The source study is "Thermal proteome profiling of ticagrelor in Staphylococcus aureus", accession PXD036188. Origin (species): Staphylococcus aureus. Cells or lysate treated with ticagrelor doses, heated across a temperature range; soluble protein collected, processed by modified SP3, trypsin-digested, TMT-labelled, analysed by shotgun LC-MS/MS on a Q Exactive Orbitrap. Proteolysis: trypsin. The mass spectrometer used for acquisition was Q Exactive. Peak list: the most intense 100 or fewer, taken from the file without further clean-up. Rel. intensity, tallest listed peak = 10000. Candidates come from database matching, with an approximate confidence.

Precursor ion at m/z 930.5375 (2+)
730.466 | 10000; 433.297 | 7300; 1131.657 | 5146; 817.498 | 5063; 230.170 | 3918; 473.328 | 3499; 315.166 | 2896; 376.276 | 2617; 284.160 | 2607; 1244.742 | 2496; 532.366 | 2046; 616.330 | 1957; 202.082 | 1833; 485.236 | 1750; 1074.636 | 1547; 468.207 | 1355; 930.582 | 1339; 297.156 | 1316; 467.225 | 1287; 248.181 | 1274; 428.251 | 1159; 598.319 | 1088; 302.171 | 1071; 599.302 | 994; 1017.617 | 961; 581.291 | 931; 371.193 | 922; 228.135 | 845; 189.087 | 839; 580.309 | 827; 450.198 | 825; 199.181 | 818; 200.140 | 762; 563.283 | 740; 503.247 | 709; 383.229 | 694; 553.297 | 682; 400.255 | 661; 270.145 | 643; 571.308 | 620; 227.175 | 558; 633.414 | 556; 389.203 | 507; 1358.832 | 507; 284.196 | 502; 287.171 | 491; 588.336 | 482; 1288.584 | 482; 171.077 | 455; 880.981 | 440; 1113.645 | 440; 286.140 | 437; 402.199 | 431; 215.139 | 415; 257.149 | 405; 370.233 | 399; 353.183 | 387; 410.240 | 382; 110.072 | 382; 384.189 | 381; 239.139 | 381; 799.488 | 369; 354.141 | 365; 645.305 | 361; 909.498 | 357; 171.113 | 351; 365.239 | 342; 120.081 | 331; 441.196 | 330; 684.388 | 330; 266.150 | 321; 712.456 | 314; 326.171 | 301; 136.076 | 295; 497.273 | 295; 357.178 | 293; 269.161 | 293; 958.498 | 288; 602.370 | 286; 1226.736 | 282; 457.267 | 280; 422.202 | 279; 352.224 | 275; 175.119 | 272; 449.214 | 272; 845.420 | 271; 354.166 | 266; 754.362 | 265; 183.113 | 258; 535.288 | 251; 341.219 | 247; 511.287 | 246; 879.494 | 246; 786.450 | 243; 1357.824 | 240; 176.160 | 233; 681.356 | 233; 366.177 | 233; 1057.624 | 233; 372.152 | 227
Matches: {"STLSNIIGGSLSPTVGK(+229.16)": "secure, 99%"}
Molecular formula: C78[13C]4H143N20[15N]O27 | Theoretical neutral mass: 1859.0567 Da | Error: +2.0 ppm | Explained intensity: 70% | Neutral mass: 1859.060 Da | Order not fixed by the main ion series: S1-T2, S10-L11
Peak labels: 171.077 (b2-H2O) | 171.113 (int. IG) | 189.087 (b2) | 199.181 (int. II-CO) | 200.140 (int. NI-CO) | 202.082 (int. SN) | 215.139 (int. TL) | 227.175 (int. II) | 228.135 (int. NI) | 230.170 (intact tag) | 284.160 (b3-H2O) | 284.196 (int. IIG) | 286.140 (int. SPT) | 297.156 (int. LSN-H2O) | 302.171 (b3) | 315.166 (int. LSN) | 341.219 (int. NII) | 371.193 (b4-H2O) | 376.276 (y1) | 389.203 (b4) | 428.251 (int. LSNI) | 433.297 (y2) | 485.236 (b5-H2O) | 503.247 (b5) | 532.366 (y3) | 588.336 (a6) | 598.319 (b6-H2O) | 599.302 (b6-NH3) | 616.330 (b6) | 633.414 (y4) | 712.456 (y5-H2O) | 730.466 (y5) | 799.488 (y6-H2O) | 817.498 (y6) | 1017.617 (y8) | 1074.636 (y9) | 1113.645 (y10-H2O) | 1131.657 (y10) | 1226.736 (y11-H2O) | 1244.742 (y11) | 1357.824 (y12)